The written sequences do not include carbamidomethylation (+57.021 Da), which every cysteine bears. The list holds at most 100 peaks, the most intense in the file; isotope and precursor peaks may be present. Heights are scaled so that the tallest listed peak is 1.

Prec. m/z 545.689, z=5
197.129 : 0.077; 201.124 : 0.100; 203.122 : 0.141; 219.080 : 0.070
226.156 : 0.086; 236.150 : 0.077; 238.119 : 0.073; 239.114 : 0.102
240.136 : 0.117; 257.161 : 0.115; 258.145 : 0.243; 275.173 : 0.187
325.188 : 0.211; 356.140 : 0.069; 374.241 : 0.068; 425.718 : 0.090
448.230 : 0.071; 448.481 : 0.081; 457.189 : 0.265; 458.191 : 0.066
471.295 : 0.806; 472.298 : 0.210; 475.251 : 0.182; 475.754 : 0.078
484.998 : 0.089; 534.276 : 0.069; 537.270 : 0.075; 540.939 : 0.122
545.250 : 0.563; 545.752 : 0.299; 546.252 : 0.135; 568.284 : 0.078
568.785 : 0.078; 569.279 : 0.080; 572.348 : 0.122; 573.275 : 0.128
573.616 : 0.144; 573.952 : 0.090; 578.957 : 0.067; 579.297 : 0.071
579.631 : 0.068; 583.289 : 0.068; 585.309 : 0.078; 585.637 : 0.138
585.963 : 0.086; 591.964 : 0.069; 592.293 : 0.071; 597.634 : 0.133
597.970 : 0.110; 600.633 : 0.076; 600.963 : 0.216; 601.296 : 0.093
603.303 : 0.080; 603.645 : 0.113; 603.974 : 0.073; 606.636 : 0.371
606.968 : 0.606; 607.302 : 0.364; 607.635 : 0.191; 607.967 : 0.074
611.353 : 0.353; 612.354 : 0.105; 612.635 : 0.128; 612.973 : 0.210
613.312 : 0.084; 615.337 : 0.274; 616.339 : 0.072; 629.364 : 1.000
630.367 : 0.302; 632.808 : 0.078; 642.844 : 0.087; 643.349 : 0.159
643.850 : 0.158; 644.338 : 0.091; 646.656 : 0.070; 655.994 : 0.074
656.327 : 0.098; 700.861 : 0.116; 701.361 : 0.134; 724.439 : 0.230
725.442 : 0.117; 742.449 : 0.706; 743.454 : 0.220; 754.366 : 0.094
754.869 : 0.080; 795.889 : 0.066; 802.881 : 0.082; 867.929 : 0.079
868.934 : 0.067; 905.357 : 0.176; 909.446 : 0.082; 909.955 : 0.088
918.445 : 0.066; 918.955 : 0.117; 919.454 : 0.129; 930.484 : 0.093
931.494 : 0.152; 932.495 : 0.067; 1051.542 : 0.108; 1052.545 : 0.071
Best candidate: AM(ox)HTPKPAVGEEKDINTFLGTPVQK, confident
Mods: oxidation on M2; Formula: C120H194N32O38S; Calculated monoisotopic mass: 2723.3953 Da; Share of listed intensity explained: 51%; Backbone bonds with an ion: 17 of 24; Protein's organism: Homo sapiens; Order taken from the database: A1-M2, P5-A8, G10-E11, K13-D14, Q24-K25
Annotated peaks: 197.129 is internal PV, 219.080 is b2+, 226.156 is internal PK, 236.150 is y4++, 239.114 is internal HT, 257.161 is y2-H2O+, 258.145 is y2-NH3+, 275.173 is y2+, 325.188 is internal PVQ, 356.140 is b3+, 374.241 is y3+, 425.718 is b8++, 457.189 is b4+, 458.191 is b4+ iso1, 471.295 is y4+, 472.298 is y4+ iso1, 475.251 is b9++, 475.754 is b9++ iso1, 540.939 is b15+++, 568.284 is b11++, 568.785 is b11++ iso1, 572.348 is y5+, 578.957 is b16+++, 579.297 is b16+++ iso1, 579.631 is b16+++ iso2, 611.353 is y6-H2O+, 612.354 is y6-H2O+ iso1, 612.635 is b17+++, 612.973 is b17+++ iso1, 613.312 is b17+++ iso2, 629.364 is y6+, 630.367 is y6+ iso1, 632.808 is b12++, 724.439 is y7-H2O+, 725.442 is y7-H2O+ iso1, 742.449 is y7+, 743.454 is y7+ iso1, 754.366 is b14++, 754.869 is b14++ iso1, 867.929 is b16++, 909.446 is b17-H2O++, 909.955 is b17-H2O++ iso1, 931.494 is b9-H2O+, 932.495 is b9-H2O+ iso1

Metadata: Sample source (organism): Homo sapiens. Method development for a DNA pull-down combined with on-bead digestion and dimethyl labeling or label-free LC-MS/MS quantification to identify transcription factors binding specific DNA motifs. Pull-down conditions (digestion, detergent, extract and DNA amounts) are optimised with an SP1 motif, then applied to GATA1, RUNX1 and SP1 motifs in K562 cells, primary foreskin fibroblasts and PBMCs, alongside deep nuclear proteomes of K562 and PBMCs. Recorded for this sample: treatment: SP1 motif DNA; method: label-free; reduction/alkylation: TCEP and MMTS. Proteolytic enzyme: trypsin. Spectra were acquired by HCD fragmentation.